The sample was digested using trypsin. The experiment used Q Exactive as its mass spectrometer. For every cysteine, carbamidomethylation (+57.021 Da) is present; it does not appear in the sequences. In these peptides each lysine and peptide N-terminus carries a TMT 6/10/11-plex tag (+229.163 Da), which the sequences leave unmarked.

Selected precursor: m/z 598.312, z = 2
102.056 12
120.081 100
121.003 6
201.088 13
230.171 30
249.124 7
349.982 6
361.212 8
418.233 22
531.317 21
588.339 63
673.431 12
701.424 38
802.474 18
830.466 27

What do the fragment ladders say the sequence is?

For precursor m/z 598.312 and charge 2+: neutral mass 1194.609 Da.

In the b series, reading runs from the N-terminus and begins at a proton (1.007):
b1 361.212: +360.205 = M with the terminal +229.16
b2 418.233: +57.021 = G
b3 531.317: +113.084 = L/I
b4 588.339: +57.022 = G
b5 701.424: +113.085 = L/I
b6 830.466: +129.042 = E
Delta (MH+ - H2O - last b): 347.14 = a stretch that the mass alone does not identify

Together the steps give MGLGLE{347.14}, with each open stretch written as its mass. L is written for L/I.

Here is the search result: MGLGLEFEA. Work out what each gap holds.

The gap of 347.14 is FEA, calculated 347.148.
Peptide mass: 1194.616 Da (calculated).

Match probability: 99%
Fragment ions: 102.056 [Imm-E], 120.081 [Imm-F], 201.088 [y2-H2O], 230.171 [whole tag], 361.212 [b1], 418.233 [b2], 531.317 [b3], 588.339 [b4], 673.431 [a5], 701.424 [b5], 802.474 [a6], 830.466 [b6]